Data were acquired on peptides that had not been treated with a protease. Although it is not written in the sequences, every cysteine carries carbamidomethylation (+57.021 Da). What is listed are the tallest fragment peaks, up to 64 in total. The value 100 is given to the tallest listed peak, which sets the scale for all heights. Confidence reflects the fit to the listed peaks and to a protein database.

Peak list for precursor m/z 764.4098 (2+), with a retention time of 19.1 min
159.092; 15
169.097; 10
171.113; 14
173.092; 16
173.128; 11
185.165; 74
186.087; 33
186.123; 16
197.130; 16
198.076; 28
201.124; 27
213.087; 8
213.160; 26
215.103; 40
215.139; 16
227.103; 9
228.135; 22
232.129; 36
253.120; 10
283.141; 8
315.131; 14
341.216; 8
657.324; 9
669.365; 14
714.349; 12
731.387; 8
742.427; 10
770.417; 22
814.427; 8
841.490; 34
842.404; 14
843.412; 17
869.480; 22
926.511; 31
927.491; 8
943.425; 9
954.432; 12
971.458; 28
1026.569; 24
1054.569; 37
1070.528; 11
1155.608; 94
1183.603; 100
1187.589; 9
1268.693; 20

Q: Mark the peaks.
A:
232.129	y2+
1187.589	y11+
213.160	b2+
341.216	b3+
669.365	b6+
770.417	b7+
869.480	b8+
926.511	b9+
1054.569	b10+
1183.603	b11+
215.103	y2-NH3+
185.165	a2+
841.490	a8+
1026.569	a10+
1155.608	a11+
173.128	internal TV-CO
186.087	internal QG
201.124	internal TV
228.135	internal VQ
315.131	internal GQE

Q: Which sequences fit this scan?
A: IVQGRDTVGQEINV
Probability: 99%
Other possibilities: -